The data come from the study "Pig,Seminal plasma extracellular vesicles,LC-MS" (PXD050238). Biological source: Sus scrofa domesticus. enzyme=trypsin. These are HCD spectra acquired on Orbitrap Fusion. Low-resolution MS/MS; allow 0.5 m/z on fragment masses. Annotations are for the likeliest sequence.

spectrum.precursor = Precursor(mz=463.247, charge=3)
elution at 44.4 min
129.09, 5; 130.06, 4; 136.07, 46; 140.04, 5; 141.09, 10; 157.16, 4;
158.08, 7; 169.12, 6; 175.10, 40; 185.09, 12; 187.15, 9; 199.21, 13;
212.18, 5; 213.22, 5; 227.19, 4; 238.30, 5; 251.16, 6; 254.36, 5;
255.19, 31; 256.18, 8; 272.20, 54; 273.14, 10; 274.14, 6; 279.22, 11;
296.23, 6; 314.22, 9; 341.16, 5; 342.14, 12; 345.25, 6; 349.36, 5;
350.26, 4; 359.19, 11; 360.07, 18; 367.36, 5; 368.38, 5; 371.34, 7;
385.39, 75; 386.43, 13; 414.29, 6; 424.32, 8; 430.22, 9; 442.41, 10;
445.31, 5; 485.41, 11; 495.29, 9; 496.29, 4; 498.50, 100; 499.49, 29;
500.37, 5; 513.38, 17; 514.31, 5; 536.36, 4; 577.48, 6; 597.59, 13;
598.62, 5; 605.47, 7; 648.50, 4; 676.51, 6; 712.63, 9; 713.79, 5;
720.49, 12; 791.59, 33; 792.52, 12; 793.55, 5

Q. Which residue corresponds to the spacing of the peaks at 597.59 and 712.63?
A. Delta = 115.04; match: aspartate (D) (residue mass 115.03).

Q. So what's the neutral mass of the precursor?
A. It is 1386.719 Da, since (m/z − 1.00728) × 3 gives that value.

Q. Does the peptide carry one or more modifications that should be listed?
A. No modification to report.

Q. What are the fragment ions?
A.
175.10,y1
272.20,y2
385.39,y3
498.50,y4
597.59,y5
712.63,y6
442.41,b5
513.38,b6
676.51,b7
791.59,b8
254.36,y2-H2O
238.30,b3-H2O
424.32,b5-H2O
136.07,imm. Y
386.43,y3 M+1
499.49,y4 M+1
514.31,b6 M+1
598.62,y5 M+1
713.79,y6 M+1
792.52,b8 M+1

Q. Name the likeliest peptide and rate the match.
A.
1. APSEGAYDVILPR: confident

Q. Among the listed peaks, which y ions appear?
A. y1, y2, y3, y4, y5 and y6.